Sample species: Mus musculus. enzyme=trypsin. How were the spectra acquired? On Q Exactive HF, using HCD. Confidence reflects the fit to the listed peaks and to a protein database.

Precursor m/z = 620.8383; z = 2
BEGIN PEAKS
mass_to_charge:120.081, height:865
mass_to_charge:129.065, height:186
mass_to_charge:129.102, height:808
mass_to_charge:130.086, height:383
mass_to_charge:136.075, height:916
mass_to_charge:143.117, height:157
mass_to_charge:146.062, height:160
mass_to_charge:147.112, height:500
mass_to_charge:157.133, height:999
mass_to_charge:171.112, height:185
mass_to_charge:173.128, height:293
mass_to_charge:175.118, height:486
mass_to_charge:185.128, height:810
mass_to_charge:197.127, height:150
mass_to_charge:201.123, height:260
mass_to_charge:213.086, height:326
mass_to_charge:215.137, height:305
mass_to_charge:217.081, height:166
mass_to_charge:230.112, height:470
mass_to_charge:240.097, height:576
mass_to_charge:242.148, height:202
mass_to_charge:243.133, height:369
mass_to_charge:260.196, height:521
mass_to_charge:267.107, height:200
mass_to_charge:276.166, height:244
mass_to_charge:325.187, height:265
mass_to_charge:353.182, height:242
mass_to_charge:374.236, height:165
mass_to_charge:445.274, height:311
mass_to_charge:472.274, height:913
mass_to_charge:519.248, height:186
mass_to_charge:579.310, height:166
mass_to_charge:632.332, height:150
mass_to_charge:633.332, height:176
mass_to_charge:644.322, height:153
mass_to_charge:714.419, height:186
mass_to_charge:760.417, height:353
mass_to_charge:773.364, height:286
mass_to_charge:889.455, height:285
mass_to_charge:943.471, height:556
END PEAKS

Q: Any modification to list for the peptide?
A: No, there is none to report.

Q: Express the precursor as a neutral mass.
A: That works out to 1239.662 Da: (m/z − 1.00728) × 2.

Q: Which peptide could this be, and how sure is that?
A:
1. ALIGLEGDPDLK: 99%

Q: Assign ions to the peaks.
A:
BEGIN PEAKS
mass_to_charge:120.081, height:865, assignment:?
mass_to_charge:129.065, height:186, assignment:?
mass_to_charge:129.102, height:808, assignment:y(1)-H2O
mass_to_charge:130.086, height:383, assignment:y(1)-NH3
mass_to_charge:136.075, height:916, assignment:?
mass_to_charge:143.117, height:157, assignment:?
mass_to_charge:146.062, height:160, assignment:?
mass_to_charge:147.112, height:500, assignment:y(1)
mass_to_charge:157.133, height:999, assignment:a(2)
mass_to_charge:171.112, height:185, assignment:?
mass_to_charge:173.128, height:293, assignment:?
mass_to_charge:175.118, height:486, assignment:?
mass_to_charge:185.128, height:810, assignment:b(2)
mass_to_charge:197.127, height:150, assignment:?
mass_to_charge:201.123, height:260, assignment:?
mass_to_charge:213.086, height:326, assignment:?
mass_to_charge:215.137, height:305, assignment:?
mass_to_charge:217.081, height:166, assignment:?
mass_to_charge:230.112, height:470, assignment:?
mass_to_charge:240.097, height:576, assignment:?
mass_to_charge:242.148, height:202, assignment:?
mass_to_charge:243.133, height:369, assignment:?
mass_to_charge:260.196, height:521, assignment:y(2)
mass_to_charge:267.107, height:200, assignment:?
mass_to_charge:276.166, height:244, assignment:?
mass_to_charge:325.187, height:265, assignment:?
mass_to_charge:353.182, height:242, assignment:?
mass_to_charge:374.236, height:165, assignment:?
mass_to_charge:445.274, height:311, assignment:?
mass_to_charge:472.274, height:913, assignment:y(4)
mass_to_charge:519.248, height:186, assignment:?
mass_to_charge:579.310, height:166, assignment:?
mass_to_charge:632.332, height:150, assignment:?
mass_to_charge:633.332, height:176, assignment:?
mass_to_charge:644.322, height:153, assignment:y(6)
mass_to_charge:714.419, height:186, assignment:?
mass_to_charge:760.417, height:353, assignment:?
mass_to_charge:773.364, height:286, assignment:y(7)
mass_to_charge:889.455, height:285, assignment:?
mass_to_charge:943.471, height:556, assignment:y(9)
END PEAKS

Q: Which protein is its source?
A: General transcription factor 3C polypeptide 1 (Gtf3c1, Q8K284), residues 161 to 172.

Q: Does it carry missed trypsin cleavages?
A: None.